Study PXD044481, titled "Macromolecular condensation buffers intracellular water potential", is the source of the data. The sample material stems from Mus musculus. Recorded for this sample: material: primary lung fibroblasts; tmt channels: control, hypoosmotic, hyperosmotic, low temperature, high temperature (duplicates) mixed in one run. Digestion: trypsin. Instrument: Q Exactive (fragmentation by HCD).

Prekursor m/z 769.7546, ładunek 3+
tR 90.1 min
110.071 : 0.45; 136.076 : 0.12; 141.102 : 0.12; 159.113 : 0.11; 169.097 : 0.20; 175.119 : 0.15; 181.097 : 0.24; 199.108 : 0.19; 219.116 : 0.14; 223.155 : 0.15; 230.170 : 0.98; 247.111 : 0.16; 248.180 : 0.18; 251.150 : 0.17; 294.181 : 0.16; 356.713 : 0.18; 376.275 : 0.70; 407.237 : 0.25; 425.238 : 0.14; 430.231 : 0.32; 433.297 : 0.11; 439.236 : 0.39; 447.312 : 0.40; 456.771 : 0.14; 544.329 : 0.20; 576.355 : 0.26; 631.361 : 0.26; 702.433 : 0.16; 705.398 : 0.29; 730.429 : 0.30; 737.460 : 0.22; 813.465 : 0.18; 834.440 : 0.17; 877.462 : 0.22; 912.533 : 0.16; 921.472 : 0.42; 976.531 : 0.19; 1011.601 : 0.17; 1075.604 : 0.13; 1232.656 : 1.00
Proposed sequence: K[TMT6plex]GESVM[Oxidation]VVPTLSEEEAK[TMT6plex]
Probability correct: 95%
Other candidates: [TMT6plex]-KGESVM[Oxidation]VVPTLSEEEAK[TMT6plex] (5%)
Modified residues: a TMT 6/10/11-plex tag on K1, oxidation on M6 and a TMT 6/10/11-plex tag on K17; Formula: C94[13C]8H173N21[15N]2O34S; Calculated mass: 2306.2445 Da; Explained intensity: 75%; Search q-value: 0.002; Protein: Peroxiredoxin-6 (Prdx6, O08709); Residues: 183-199; Protein's organism: Mus musculus
What each peak is, assuming the first:
181.097: internal-PT-H2O
199.108: internal-PT
219.116: internal-VM[Oxidation]-CO
230.170: whole tag
247.111: internal-VM[Oxidation]
356.713: b5-H2O++
376.275: y1
430.231: b6-H2O++
439.236: b6++
447.312: y2
544.329: b3
576.355: y3
631.361: b4
702.433: a5
705.398: y4
730.429: b5
813.465: b6-CH4SO
834.440: y5
877.462: b6
912.533: b7-CH4SO
921.472: y6
976.531: b7
1011.601: b8-CH4SO
1075.604: b8
1232.656: y9